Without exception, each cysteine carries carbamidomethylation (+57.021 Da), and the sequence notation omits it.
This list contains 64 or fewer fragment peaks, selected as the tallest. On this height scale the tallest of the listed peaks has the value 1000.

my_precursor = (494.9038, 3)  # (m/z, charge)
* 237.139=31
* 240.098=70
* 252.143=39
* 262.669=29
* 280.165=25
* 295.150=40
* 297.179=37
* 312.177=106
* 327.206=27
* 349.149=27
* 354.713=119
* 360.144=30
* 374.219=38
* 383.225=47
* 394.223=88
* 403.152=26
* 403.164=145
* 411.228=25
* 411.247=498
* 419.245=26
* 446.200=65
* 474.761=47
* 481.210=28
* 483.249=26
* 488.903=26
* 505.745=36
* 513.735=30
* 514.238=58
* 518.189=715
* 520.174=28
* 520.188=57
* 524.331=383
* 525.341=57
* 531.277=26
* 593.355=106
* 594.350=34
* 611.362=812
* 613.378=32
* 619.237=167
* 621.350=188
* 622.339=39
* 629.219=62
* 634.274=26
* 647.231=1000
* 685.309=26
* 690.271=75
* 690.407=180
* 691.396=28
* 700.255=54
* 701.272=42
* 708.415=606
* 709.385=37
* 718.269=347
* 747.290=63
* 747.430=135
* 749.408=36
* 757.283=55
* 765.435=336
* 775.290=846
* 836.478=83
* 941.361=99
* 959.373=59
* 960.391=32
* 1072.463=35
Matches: {"QEYDE(-h2o)AGPSIVHR": "45%", "QEYD(-h2o)EAGPSIVHR": "25%", "QE(-h2o)YDEAGPSIVHR": "15%"}
Neutral mass: 1481.690 Da
Labelled peaks (first sequence): y2 (312.177), y3 (411.247), y4 (524.331), y4++ (262.669), y5 (611.362), y6 (708.415), y6++ (354.713), y7 (765.435), y7++ (383.225), y8 (836.478), b5 (647.231), b6 (718.269), b7 (775.290), b9 (959.373), b10 (1072.463), y2-NH3 (295.150), y3-NH3 (394.223), y5-H2O (593.355), y5-H2O++ (297.179), y6-H2O (690.407), y6-NH3 (691.396), y7-H2O (747.430), y7-H2O++ (374.219), b2-H2O (240.098), b3-H2O (403.164), b4-H2O (518.189), b5-H2O (629.219), b6-H2O (700.255), b7-H2O (757.283), b9-H2O (941.361), a5 (619.237), a6 (690.271), precursor-H2O+++ (488.903)

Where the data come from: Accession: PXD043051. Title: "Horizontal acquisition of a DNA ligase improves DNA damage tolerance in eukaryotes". Organism of origin: Adineta vaga. Experimental condition: material: whole animal soluble protein extract. Digested with trypsin. MS instrument: timsTOF Pro.